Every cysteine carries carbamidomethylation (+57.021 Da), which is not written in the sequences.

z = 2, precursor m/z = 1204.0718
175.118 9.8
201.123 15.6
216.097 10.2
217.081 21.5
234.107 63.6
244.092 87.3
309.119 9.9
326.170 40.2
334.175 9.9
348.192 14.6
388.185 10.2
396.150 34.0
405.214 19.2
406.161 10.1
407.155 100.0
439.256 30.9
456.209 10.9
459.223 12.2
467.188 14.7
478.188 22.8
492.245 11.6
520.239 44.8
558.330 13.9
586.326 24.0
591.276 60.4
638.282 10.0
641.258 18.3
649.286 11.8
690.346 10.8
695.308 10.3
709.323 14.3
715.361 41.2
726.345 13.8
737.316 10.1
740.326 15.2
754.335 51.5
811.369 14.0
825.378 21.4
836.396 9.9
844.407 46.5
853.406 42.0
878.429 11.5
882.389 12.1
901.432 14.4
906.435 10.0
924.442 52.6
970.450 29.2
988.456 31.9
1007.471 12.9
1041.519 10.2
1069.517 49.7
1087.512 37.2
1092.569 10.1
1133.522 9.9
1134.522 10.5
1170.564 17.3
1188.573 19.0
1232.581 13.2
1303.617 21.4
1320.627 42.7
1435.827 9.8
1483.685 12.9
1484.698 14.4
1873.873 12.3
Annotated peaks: [(407.16, "b(3)"), (244.09, "b(2)"), (234.11, "y(2)"), (591.28, "b(5)"), (924.44, "b(8)"), (754.34, "b(6)"), (520.24, "b(4)"), (1320.63, "y(12)"), (853.41, "b(7)"), (715.36, "internal PLDLFE"), (326.17, "internal PLD"), (1087.51, "b(9)"), (439.26, "internal PLDL"), (586.33, "internal PLDLF"), (217.08, "y(2)-NH3"), (405.21, "internal QYI"), (201.12, "internal VT"), (348.19, "internal YIA"), (1484.70, "y(13) 13C"), (726.35, "a(6)"), (1483.69, "y(13)"), (459.22, "y(5)-H2O"), (882.39, "y(8)"), (492.25, "a(4)"), (216.10, "a(2)"), (406.16, "internal FEE"), (737.32, "b(6)-NH3"), (906.44, "b(8)-H2O"), (334.18, "internal AYV")]
First choice: DQYIAYVAYPLDLFEEGSVTN
Est. probability: 99%
Calculated monoisotopic mass: 2406.1267 Da | Precursor error: +1.0 ppm | Share of listed intensity explained: 61% | Stretches of unproven order: D1-Q2, P10-L13, F14-V19, T20-N21

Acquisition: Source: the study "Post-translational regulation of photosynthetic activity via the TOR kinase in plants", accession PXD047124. Species: Nicotiana benthamiana. Agroinfiltrated leaves; biotin-labelled proteins enriched on streptavidin beads, or GFP-fusions immunoprecipitated with anti-GFP nanobody beads; on-bead or S-trap trypsin digestion; C18 nanoLC, Q Exactive Plus positive mode, top-10 DDA. Sample conditions: material: leaf; treatment: biotin labelling; time: 2 h; extract: streptavidin enrichment of biotinylated proteins. The protein sample was treated with trypsin for digestion. Fragmentation | HCD.